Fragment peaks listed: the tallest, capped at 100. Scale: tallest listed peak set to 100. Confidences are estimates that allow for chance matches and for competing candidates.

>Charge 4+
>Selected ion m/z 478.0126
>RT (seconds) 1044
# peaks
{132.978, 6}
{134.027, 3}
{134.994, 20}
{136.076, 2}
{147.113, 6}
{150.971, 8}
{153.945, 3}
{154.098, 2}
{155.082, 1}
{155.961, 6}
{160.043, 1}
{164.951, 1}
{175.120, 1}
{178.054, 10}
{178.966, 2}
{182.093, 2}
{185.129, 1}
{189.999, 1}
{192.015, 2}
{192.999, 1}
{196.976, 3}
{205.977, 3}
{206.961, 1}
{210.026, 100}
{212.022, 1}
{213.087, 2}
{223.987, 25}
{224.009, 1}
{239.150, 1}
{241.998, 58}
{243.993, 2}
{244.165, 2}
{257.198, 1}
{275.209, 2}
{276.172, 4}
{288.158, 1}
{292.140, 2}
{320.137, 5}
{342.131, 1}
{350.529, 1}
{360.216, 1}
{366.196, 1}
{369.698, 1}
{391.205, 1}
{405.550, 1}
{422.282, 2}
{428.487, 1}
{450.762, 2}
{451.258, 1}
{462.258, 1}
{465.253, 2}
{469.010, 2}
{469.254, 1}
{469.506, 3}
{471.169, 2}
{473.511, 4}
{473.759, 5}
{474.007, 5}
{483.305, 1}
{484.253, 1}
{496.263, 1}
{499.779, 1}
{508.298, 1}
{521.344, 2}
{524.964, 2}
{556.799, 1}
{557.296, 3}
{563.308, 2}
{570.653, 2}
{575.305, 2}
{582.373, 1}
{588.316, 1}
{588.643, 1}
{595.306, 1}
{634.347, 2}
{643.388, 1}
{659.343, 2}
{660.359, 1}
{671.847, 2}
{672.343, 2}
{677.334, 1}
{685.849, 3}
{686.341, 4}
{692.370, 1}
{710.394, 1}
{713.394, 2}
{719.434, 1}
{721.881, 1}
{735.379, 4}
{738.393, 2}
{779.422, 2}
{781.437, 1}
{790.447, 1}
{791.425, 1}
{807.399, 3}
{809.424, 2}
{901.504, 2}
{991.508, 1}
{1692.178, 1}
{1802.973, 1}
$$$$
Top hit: QAHVRPTKPDEEVFKK
Match confidence: almost certain, 99%
Alternative assignments: none
Modifications: none; Molecular formula: C85H137N25O25; Calculated monoisotopic mass: 1908.0217 Da; Mass error: -0.2 ppm; Share of listed intensity explained: 18%; From protein: Nuclear segregation protein Bfr1 (FUG_LOCUS462797, A0A2H3FDB3); Protein positions: 16-31; Taxon: Gibberella zeae; Measured neutral mass: 1908.021 Da; Residues the ladder does not order: Q1-A2, V4-R5, P6-T7
Assignments: 147.113: y1, 182.093: b2-H2O, 257.198: y2-H2O, 275.209: y2, 288.158: b5-NH3 2+, 320.137: b3-NH3, 422.282: y3, 450.762: b8-H2O 2+, 451.258: b8-NH3 2+, 473.511: prec-H2O 4+, 473.759: prec-NH3 4+, 474.007: prec-NH3 4+ M+1, 496.263: y8 2+, 499.779: b9-NH3 2+, 508.298: b9 2+, 521.344: y4, 524.964: y13 3+, 556.799: b10-H2O 2+, 557.296: b10-NH3 2+, 570.653: y14 3+, 575.305: b5-NH3, 588.316: b15 3+, 659.343: y11 2+, 685.849: b12-H2O 2+, 686.341: b12-NH3 2+, 735.379: b13-H2O 2+, 779.422: y6, 790.447: b7, 901.504: b8-NH3, 991.508: y8

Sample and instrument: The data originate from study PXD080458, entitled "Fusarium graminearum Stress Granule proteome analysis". Sample origin: Fusarium graminearum. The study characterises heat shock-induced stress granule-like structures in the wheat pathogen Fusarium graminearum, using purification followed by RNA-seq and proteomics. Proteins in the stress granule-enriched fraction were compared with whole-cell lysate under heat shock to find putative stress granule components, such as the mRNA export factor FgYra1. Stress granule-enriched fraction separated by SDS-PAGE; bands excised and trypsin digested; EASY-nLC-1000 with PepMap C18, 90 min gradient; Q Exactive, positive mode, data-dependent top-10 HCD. Sample conditions: extract: stress granule-enriched fraction. The enzyme used for digestion was trypsin. Instrument: Q Exactive.